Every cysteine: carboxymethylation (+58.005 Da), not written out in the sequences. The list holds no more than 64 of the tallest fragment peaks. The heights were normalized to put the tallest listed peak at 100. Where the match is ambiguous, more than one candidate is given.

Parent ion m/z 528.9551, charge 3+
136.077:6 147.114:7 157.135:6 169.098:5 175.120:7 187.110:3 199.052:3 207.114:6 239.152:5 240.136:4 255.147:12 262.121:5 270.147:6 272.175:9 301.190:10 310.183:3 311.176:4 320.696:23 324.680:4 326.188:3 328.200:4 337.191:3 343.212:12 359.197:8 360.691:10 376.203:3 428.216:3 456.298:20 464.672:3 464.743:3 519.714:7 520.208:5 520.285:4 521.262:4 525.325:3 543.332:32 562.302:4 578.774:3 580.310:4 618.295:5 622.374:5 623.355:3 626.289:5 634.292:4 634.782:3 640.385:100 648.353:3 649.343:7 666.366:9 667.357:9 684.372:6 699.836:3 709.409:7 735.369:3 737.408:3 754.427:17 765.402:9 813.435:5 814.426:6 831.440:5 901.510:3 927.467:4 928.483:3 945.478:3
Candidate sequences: {"QKAPATSFNPSLAPR": "99%"}
Modifications: none
Chemical formula: C70H113N21O21
Error: +0.9 ppm
Cleavages seen: 9 of 14
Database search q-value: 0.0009
Neutral mass: 1583.843 Da
Residues the ladder does not order: Q1-A3, P4-S7
Assigned peaks: 169.098 int(AP), 175.120 y1, 239.152 b2-H2O, 240.136 b2-NH3, 255.147 y2-NH3, 262.121 int(FN), 270.147 int(PAT), 272.175 y2, 311.176 b3-NH3, 320.696 y6++, 326.188 y3-NH3, 328.200 b3, 343.212 y3, 456.298 y4, 525.325 y5-H2O, 543.332 y5, 580.310 b6-NH3, 618.295 int(PATSFN), 622.374 y6-H2O, 623.355 y6-NH3, 640.385 y6, 648.353 b13-H2O++, 666.366 b7-H2O, 667.357 b7-NH3, 684.372 b7, 737.408 y7-NH3, 754.427 y7, 813.435 b8-H2O, 814.426 b8-NH3, 831.440 b8, 901.510 y8, 927.467 b9-H2O, 945.478 b9

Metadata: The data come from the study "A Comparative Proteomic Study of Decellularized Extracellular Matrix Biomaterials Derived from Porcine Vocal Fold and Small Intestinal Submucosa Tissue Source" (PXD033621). In terms of species, the sample is from Sus scrofa. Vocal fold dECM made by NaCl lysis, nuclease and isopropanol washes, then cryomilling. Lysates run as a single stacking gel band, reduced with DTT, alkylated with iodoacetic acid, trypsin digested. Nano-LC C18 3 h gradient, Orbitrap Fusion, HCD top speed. Sample details: material: small intestinal submucosa; treatment: decellularized (commercial). The proteins had been digested by trypsin. The instrument used was Orbitrap Fusion.